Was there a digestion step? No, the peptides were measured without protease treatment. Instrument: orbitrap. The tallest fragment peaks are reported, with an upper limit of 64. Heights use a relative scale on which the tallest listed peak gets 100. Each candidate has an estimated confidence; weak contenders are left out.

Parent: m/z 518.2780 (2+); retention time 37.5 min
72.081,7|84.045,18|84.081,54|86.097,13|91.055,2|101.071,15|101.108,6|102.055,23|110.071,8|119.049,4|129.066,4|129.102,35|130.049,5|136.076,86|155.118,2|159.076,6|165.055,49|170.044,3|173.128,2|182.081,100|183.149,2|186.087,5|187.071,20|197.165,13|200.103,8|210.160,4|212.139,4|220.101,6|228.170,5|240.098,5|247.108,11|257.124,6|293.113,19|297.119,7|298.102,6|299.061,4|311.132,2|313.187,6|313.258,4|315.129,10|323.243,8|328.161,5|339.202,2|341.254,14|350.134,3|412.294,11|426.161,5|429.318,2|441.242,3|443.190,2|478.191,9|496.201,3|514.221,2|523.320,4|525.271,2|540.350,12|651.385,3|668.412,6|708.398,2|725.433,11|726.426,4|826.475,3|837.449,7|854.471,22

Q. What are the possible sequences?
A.
1) KVLAQQGEY, near certain, 99%

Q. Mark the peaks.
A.
- imm. V, 72.081
- imm. E-18, 84.045
- imm. K-17, 84.081
- imm. L/I, 86.097
- imm. Q, 101.071
- a1, 101.108
- imm. E, 102.055
- imm. Y, 136.076
- int GE-28, 159.076
- y1, 182.081
- int QG, 186.087
- int GE, 187.071
- int AQ, 200.103
- b2-18, 210.160
- b2, 228.170
- int QQ, 257.124
- y2-18, 293.113
- int QGE-18, 297.119
- int LAQ, 313.187
- a3, 313.258
- int QGE, 315.129
- b3-18, 323.243
- int AQQ, 328.161
- b3, 341.254
- y3-18, 350.134
- b4, 412.294
- int LAQQ, 441.242
- int QQGE, 443.190
- y4-18, 478.191
- y4, 496.201
- b5-17, 523.320
- b5, 540.350
- b6-17, 651.385
- b6, 668.412
- b7-17, 708.398
- b7, 725.433
- a8, 826.475
- b8-17, 837.449
- b8, 854.471

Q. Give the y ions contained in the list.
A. y1 and y4.

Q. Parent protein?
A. Peptidyl-prolyl cis-trans isomerase FKBP8 (FKBP8, Q14318), residues 314 to 322.

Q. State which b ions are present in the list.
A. b2, b3, b4, b5, b6, b7 and b8.

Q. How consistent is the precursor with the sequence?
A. Error +1.7 ppm vs. calculated m/z 518.2771.